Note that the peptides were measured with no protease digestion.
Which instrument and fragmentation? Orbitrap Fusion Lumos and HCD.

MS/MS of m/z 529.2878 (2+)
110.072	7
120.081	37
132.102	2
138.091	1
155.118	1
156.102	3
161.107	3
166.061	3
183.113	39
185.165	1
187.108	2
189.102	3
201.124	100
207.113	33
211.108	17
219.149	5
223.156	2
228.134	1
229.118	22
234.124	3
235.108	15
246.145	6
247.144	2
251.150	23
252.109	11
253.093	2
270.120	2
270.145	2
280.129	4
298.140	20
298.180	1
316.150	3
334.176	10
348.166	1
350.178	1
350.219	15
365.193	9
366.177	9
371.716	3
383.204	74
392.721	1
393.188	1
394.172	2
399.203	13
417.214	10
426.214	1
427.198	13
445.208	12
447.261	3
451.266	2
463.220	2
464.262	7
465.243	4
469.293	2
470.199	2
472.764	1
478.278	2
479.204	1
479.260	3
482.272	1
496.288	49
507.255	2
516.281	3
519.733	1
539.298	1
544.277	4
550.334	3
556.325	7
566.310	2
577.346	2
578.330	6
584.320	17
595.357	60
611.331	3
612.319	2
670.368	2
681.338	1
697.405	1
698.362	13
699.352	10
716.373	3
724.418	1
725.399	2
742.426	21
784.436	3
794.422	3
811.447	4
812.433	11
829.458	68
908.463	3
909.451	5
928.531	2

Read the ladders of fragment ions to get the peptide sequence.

The precursor ion (m/z 529.2878, charge 2+) has a neutral mass of 1056.561 Da.

y ladder (C-terminus first), start = water + proton (19.018):
y1 132.102: +113.084 = L/I
y2 246.145: +114.043 = N
y3 383.204: +137.059 = H
y4 496.288: +113.084 = L/I
y5 595.357: +99.069 = V
y6 742.426: +147.069 = F
y7 829.458: +87.032 = S
y8 928.531: +99.073 = V
Step from the final y ion to the whole peptide (MH+): 129.04 = E

b ions in order from the N-terminus, measured from a proton (1.007):
b2 229.118: +228.111 = a gap (could be D + L/I, or E + V, or M + P, in either order)
b3 316.150: +87.032 = S
b4 463.220: +147.070 = F
b ion 812.433: +349.213 = a stretch that the mass alone does not identify
Last b ion to whole peptide (MH+, less water): 227.12 = a gap (could be A + R, or L/I + N, or Q + V, in either order)

It matches EVSFVIHNL, which is 1056.560 Da by calculation. Telling L from I takes more than these masses.

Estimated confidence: 99%
Fragment assignments:
mz,ion
132.102,y1 +L
246.145,y2 +N
383.204,y3 +H
496.288,y4 +I
595.357,y5 +V
298.180,y5 2+
742.426,y6 +F
371.716,y6 2+
829.458,y7 +S
928.531,y8 +V
229.118,b2 +EV
316.150,b3 +S
463.220,b4 +F
812.433,b7 +VIH
228.134,y2-H2O
365.193,y3-H2O
366.177,y3-NH3
478.278,y4-H2O
479.260,y4-NH3
578.330,y5-NH3
725.399,y6-NH3
811.447,y7-H2O
211.108,b2-H2O
298.140,b3-H2O
445.208,b4-H2O
544.277,b5-H2O
794.422,b7-H2O
908.463,b8-H2O
909.451,b8-NH3
201.124,a2
784.436,a7
187.108,int. VS
207.113,int. SF-CO
219.149,int. FV-CO
223.156,int. IH-CO
235.108,int. SF
247.144,int. FV
251.150,int. IH
252.109,int. HN
334.176,int. VSF
350.219,int. VIH
447.261,int. SFVI
464.262,int. VIHN
110.072,imm H
120.081,imm F